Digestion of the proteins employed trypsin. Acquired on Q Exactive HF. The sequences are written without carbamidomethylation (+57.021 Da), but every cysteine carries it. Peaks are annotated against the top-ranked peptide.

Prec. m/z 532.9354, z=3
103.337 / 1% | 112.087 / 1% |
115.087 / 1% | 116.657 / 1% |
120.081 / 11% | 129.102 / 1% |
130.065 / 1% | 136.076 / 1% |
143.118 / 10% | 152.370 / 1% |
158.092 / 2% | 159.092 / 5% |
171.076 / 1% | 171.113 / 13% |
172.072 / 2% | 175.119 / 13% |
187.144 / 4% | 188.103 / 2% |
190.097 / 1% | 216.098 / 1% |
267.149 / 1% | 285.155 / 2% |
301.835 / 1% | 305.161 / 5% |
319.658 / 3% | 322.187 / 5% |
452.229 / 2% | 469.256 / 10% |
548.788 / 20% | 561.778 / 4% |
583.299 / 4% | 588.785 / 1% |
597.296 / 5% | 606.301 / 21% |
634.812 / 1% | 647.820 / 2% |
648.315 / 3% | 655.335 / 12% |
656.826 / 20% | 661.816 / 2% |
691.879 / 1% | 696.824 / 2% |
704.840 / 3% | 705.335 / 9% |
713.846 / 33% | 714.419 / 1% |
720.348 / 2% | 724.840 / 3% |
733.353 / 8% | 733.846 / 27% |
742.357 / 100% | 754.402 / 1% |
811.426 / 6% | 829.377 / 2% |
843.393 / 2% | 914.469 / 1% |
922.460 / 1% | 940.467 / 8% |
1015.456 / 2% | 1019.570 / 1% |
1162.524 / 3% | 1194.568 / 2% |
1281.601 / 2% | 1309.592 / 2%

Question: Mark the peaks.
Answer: 112.087 -> R-NH3 immonium, 120.081 -> F immonium, 143.118 -> a2, 158.092 -> y1-NH3, 159.092 -> W immonium, 171.113 -> b2, 172.072 -> GN internal, 175.119 -> y1, 188.103 -> NT-CO internal, 216.098 -> NT internal, 285.155 -> b3, 305.161 -> y2-NH3, 319.658 -> y4-NH3²⁺, 322.187 -> y2, 452.229 -> y3-NH3, 469.256 -> y3, 548.788 -> y8²⁺, 597.296 -> y9-H2O²⁺, 606.301 -> y9²⁺, 647.820 -> y10-H2O²⁺, 648.315 -> y10-NH3²⁺, 655.335 -> y4, 656.826 -> y10²⁺, 704.840 -> y11-H2O²⁺, 705.335 -> y11-NH3²⁺, 713.846 -> y11²⁺, 733.353 -> y12-H2O²⁺, 733.846 -> y12-NH3²⁺, 742.357 -> y12²⁺, 754.402 -> y5, 811.426 -> y6, 843.393 -> b8, 922.460 -> y7-H2O, 940.467 -> y7, 1194.568 -> y9-NH3

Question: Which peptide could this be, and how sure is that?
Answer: LGNTN[Deamidated]REGVWFFR, probability 99%

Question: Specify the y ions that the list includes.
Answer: y1, y2, y3, y4, y5, y6, y7, y8, y9, y10, y11 and y12.